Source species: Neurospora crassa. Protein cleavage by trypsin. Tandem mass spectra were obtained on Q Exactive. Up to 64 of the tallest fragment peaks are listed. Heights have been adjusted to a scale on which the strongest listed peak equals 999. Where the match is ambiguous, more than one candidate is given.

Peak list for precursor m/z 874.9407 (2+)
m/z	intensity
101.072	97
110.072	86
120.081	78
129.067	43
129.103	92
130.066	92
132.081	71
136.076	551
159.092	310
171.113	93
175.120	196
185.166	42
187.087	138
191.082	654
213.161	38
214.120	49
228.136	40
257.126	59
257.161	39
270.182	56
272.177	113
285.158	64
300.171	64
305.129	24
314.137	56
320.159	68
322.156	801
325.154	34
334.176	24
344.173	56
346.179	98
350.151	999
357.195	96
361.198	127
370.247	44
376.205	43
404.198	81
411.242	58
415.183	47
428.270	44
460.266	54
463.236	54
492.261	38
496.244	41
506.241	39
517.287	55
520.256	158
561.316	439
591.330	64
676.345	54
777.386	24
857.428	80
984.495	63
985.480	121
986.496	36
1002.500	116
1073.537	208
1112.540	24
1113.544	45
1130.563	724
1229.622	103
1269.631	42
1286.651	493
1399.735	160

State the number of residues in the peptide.
15 residues long.

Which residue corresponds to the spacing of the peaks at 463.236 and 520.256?
They sit 57.020 apart, and that matches glycine (G) (residue mass 57.021).

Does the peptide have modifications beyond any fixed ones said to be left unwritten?
None.

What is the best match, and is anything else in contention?
1. YWIGVGAQPTDTVWR (0.99)

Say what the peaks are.
101.072 is Q immonium | 129.067 is internal GA | 136.076 is Y immonium | 159.092 is W immonium | 171.113 is internal IG | 175.120 is y1 | 214.120 is internal GVG | 228.136 is internal VGA | 257.126 is internal GAQ | 270.182 is internal IGV | 272.177 is internal WI-28 | 285.158 is internal GVGA | 300.171 is internal WI | 314.137 is internal PTD | 322.156 is a2 | 344.173 is y2-17 | 350.151 is b2 | 357.195 is internal WIG | 361.198 is y2 | 415.183 is internal PTDT | 460.266 is y3 | 463.236 is b3 | 492.261 is a4 | 520.256 is b4 | 561.316 is y4 | 676.345 is b6 | 777.386 is y6 | 857.428 is b8-18 | 984.495 is y8-18 | 985.480 is y8-17 | 1002.500 is y8 | 1073.537 is b10 | 1112.540 is y10-18 | 1113.544 is y10-17 | 1130.563 is y10 | 1229.622 is y11 | 1269.631 is y12-17 | 1286.651 is y12 | 1399.735 is y13

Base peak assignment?
What appears at m/z 350.151 is b2, namely the first 2 residues (YW), charge 1+.

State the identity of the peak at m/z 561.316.
m/z 561.316: y4, the last 4 residues (TVWR), charge 1+.